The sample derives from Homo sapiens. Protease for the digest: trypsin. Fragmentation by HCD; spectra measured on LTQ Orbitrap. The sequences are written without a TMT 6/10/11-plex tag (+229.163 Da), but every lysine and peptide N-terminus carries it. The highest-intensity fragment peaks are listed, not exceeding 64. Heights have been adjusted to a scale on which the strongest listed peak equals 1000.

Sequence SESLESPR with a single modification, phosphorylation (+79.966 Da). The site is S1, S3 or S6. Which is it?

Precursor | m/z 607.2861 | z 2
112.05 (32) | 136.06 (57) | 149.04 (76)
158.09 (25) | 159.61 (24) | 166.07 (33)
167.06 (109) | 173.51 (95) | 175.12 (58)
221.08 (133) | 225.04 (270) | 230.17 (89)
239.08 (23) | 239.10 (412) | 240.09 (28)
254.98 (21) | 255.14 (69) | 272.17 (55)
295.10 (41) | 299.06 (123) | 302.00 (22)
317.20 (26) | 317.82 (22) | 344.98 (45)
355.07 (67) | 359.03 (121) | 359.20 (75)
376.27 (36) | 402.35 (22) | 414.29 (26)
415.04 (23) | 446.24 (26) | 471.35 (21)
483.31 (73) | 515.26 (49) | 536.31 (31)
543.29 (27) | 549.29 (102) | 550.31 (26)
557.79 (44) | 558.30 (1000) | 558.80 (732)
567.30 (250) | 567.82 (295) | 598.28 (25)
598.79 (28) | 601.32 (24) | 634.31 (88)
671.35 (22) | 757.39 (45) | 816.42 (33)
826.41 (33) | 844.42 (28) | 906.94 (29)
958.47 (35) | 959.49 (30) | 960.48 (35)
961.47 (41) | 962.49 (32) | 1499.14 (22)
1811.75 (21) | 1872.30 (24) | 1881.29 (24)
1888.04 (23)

With the modification on S3 there is a fit to b1 at 317.20 and b2 at 446.24; with it on S1 there is not. Putting the modification on S3 matches y3 at 359.20 and y5 at 601.32; putting it on S6 does not. Answer: S3 (SES[Phospho]LESPR).

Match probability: 0.99
Matched peaks:
mz,ion
158.09,y1-NH3
175.12,y1
230.17,tag ion
255.14,y2-NH3
272.17,y2
317.20,b1
359.20,y3
446.24,b2
515.26,b3-H3PO4
558.30,precursor-H3PO4++
598.28,precursor-H2O++
601.32,y5
757.39,b5-H3PO4
844.42,b6-H3PO4